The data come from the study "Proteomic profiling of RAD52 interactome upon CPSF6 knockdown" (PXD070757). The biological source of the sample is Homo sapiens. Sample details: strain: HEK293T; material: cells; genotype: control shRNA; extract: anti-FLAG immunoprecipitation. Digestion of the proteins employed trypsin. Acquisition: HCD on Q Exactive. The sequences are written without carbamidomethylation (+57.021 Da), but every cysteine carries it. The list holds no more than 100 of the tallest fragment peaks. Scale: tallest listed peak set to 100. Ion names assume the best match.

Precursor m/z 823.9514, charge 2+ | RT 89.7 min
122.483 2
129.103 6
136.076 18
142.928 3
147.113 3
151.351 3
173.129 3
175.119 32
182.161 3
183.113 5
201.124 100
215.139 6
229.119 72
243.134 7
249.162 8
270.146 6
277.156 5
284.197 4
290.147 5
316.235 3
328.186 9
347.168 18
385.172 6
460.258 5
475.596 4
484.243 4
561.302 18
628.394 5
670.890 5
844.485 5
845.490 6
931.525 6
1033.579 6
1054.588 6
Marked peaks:
* 201.124 = a2
* 229.119 = b2
* 175.119 = y1
* 347.168 = y3
* 561.302 = y5
* 328.186 = b3
* 931.525 = y9
* 845.490 = y8 isotope
* 215.139 = internal-LT
* 460.258 = y4
* 844.485 = y8
* 290.147 = y2
* 484.243 = b5-H2O
* 284.197 = internal-GLL
Call: DLVSSLTSGLLTIGDR
Certainty: almost certain
Chemical formula: C70H123N19O26; Calculated monoisotopic mass: 1645.8887 Da; Share of listed intensity explained: 73%; Bonds covered: 9 of 15; From protein: ATP-citrate synthase (ACLY, P53396); Position in protein: 919-934; Protein's organism: Homo sapiens; Order not shown by the fragments: D1-L2, S4-T7, G9-L11